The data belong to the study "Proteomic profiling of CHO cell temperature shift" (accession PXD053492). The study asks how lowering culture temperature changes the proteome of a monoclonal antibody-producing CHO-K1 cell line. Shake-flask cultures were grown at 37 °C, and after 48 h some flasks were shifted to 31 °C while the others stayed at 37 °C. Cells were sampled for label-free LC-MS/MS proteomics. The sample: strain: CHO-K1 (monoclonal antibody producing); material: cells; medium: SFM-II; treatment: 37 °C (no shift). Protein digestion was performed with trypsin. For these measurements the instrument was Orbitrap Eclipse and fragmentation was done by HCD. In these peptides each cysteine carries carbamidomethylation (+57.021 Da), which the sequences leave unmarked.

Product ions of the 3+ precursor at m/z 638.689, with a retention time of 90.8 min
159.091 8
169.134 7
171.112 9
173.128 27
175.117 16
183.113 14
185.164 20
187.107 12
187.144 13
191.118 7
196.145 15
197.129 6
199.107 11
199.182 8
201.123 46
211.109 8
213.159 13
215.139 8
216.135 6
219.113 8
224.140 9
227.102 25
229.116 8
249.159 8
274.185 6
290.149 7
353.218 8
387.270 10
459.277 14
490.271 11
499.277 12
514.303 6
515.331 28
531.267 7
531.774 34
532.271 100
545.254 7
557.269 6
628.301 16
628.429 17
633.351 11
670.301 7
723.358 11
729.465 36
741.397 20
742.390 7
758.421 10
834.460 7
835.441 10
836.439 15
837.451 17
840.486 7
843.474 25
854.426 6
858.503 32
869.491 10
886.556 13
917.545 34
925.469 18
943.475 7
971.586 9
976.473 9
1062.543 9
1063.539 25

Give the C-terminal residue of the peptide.
That is arginine (R).

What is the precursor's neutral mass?
Multiplying (m/z − 1.00728) by 3 gives a neutral mass of 1913.045 Da.

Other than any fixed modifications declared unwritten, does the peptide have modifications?
No, nothing to report.

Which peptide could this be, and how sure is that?
EVGISKEEALETLQIVR
Probability correct: 99%
Alternatives: none in contention

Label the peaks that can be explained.
201.123: a(2)
729.465: y(6)
858.503: y(7)
515.331: y(4)
843.474: y(15) 2+
925.469: b(9)-H2O
175.117: y(1)
387.270: y(3)
758.421: y(13) 2+
971.586: y(8)
211.109: b(2)-H2O
229.116: b(2)
834.460: y(15)-H2O 2+
840.486: y(7)-H2O
943.475: b(9)
274.185: y(2)
854.426: b(8)-H2O

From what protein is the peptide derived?
DNA repair protein RAD51 homolog 3 (RAD51C, Q8R2J9), residues 40 to 56 (other genes whose proteins hold it: 1).